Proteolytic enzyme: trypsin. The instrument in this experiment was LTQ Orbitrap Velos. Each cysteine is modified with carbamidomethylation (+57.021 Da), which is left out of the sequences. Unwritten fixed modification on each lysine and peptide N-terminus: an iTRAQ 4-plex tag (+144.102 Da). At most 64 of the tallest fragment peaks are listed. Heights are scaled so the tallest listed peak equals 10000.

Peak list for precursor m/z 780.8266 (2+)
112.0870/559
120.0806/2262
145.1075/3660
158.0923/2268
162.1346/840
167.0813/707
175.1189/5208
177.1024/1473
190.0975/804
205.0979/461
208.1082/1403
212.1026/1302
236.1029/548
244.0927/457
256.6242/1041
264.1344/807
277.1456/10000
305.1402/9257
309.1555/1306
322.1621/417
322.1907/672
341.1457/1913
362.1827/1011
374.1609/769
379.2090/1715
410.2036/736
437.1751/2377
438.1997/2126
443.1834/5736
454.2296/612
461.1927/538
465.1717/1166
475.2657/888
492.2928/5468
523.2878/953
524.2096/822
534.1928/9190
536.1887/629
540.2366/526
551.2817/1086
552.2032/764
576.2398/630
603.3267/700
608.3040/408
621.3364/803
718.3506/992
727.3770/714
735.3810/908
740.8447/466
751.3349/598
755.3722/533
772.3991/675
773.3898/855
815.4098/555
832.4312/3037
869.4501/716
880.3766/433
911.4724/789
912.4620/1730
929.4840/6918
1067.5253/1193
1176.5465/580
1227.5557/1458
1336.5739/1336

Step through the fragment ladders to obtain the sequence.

Precursor m/z = 780.8266, charge = 2+, neutral mass = 1559.639 Da.

Beginning at water plus a proton (19.018), read the y ions from the C-terminus:
y1 175.1189: +156.1011 = R
y2 322.1907: +147.0718 = F
y3 379.2090: +57.0183 = G
y4 492.2928: +113.0838 = L/I
y5 621.3364: +129.0436 = E
y6 735.3810: +114.0446 = N
y7 832.4312: +97.0502 = P
y8 929.4840: +97.0528 = P
Taking the last y ion from MH+ leaves 631.16 = an unread stretch

Stepping through the b ions from the N-terminus, beginning from a proton (1.007):
b1 305.1402: +304.1329 = C(+57.02) with the terminal +144.10
b2 465.1717: +160.0315 = C(+57.02)

Between the cleavages of b 465.1717 and y 929.4840, by the precursor mass: 167.00 = S(+79.97)

The matching peptide is CCS(ph)PPNELGFR; 1559.638 Da is its calculated mass. The masses do not tell L from I, so that choice is not read from the ladders.

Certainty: confident
Annotation: 277.1456 a1, 305.1402 b1, 534.1928 b3-H3PO4, 929.4840 y8, 492.2928 y4, 175.1189 y1, 145.1075 tag ion, 832.4312 y7, 437.1751 a2, 158.0923 y1-NH3, 120.0806 imm(F), 438.1997 PPNE internal, 341.1457 PNE internal, 912.4620 y8-NH3, 379.2090 y3, 177.1024 GF-CO internal, 309.1555 PPN internal, 212.1026 PN internal, 465.1717 b2, 551.2817 PPNEL internal, 362.1827 y3-NH3, 718.3506 y6-NH3, 735.3810 y6, 475.2657 y4-NH3, 621.3364 y5, 911.4724 y8-H2O, 603.3267 y5-H2O, 322.1907 y2, 454.2296 PNEL internal, 112.0870 imm(R-NH3), 815.4098 y7-NH3, 540.2366 y9-NH3²⁺, 205.0979 GF internal, 244.0927 NE internal, 608.3040 PPNELG internal